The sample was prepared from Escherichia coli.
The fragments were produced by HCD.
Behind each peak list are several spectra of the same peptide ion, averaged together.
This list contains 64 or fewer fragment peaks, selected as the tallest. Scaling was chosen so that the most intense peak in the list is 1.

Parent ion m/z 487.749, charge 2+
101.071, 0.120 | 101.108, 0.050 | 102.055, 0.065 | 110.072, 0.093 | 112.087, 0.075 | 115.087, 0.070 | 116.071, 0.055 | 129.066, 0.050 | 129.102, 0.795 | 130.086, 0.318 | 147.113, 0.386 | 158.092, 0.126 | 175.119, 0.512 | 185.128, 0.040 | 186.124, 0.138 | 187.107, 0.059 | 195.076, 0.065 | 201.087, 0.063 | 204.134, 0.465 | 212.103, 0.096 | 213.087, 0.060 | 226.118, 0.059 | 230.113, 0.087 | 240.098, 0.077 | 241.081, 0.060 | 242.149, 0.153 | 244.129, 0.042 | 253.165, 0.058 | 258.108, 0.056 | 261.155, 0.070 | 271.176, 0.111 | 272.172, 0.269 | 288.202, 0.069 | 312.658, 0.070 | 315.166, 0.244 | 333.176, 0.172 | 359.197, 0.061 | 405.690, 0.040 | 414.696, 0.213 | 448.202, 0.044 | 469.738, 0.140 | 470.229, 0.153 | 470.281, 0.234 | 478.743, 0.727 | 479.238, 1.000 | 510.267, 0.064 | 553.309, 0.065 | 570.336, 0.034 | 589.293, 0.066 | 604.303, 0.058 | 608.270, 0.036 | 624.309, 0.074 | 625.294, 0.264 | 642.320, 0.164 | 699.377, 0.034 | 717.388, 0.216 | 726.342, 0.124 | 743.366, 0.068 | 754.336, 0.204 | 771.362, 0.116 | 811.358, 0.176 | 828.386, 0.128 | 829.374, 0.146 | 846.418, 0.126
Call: QELRDEGK
Confidence: almost certain, 99%
Molecular formula: C39H67N13O16 | Monoisotopic mass: 973.4829 Da | Intensity explained: 68% | Source protein: Phosphoenolpyruvate-protein phosphotransferase (ptsI, P08839) | Position in protein: 411-418
Annotated peaks: a1 at 101.071, immonium K at 101.108, immonium E at 102.055, immonium R-NH3 at 112.087, y1-H2O at 129.102, y1-NH3 at 130.086, y1 at 147.113, y2-H2O at 186.124, y2-NH3 at 187.107, y2 at 204.134, a2 at 230.113, b2-H2O at 240.098, b2-NH3 at 241.081, b2 at 258.108, b5-H2O(2+) at 312.658, y3-H2O at 315.166, y3 at 333.176, y6(2+) at 359.197, b7-H2O(2+) at 405.690, b7(2+) at 414.696, y4 at 448.202, parent-H2O(2+) at 478.743, parent-NH3(2+) at 479.238, b4-NH3 at 510.267, y5 at 604.303, b5-H2O at 624.309, b5-NH3 at 625.294, b5 at 642.320, y6-H2O at 699.377, y6 at 717.388, a6 at 743.366, b6-NH3 at 754.336, b6 at 771.362, b7-NH3 at 811.358, b7 at 828.386